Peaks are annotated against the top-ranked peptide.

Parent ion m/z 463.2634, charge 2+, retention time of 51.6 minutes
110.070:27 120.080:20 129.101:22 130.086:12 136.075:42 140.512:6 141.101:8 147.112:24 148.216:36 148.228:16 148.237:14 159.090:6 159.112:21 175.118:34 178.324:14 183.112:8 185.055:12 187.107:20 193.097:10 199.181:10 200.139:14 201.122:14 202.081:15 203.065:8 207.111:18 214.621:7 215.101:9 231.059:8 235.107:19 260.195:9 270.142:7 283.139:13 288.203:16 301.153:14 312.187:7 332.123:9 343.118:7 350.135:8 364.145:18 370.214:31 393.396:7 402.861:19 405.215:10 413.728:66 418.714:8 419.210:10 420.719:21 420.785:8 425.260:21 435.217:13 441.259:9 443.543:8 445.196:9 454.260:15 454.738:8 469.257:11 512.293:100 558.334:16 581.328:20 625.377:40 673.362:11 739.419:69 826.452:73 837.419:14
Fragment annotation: {"512.29": "y4+", "826.45": "y7+", "739.42": "y6+", "413.73": "y7++", "625.38": "y5+", "175.12": "y1+", "370.21": "y6++", "110.07": "immonium H", "425.26": "y3+", "159.11": "a2+", "187.11": "b2+", "288.20": "y2+", "454.26": "precursor-H2O++", "202.08": "internal SN", "301.15": "b3+", "201.12": "internal LS", "283.14": "b3-H2O+", "405.22": "y7-NH3++", "183.11": "internal LS-H2O"}
Possible identities:
1) VSNLSHLR	0.99
Formula: C39H68N14O12 | Precursor error: -2.0 ppm | Matched intensity: 51% | Cleavages seen: 7 of 7 | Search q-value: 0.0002 | Precursor neutral mass: 924.512 Da | Stretches of unproven order: none

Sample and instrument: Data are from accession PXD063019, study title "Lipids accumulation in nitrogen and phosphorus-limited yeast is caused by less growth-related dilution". Organisms in this study: Yarrowia lipolytica and Rhodotorula toruloides. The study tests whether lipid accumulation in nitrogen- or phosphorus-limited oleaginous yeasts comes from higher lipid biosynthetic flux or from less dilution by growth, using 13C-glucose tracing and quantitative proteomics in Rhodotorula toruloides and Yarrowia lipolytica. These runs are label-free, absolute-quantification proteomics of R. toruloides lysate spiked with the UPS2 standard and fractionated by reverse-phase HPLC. Recorded for this sample: strain: IFO0880; material: cells; method: label-free data-dependent acquisition, Orbitrap Fusion Lumos. The digest was prepared with trypsin. MS/MS fragmentation: HCD.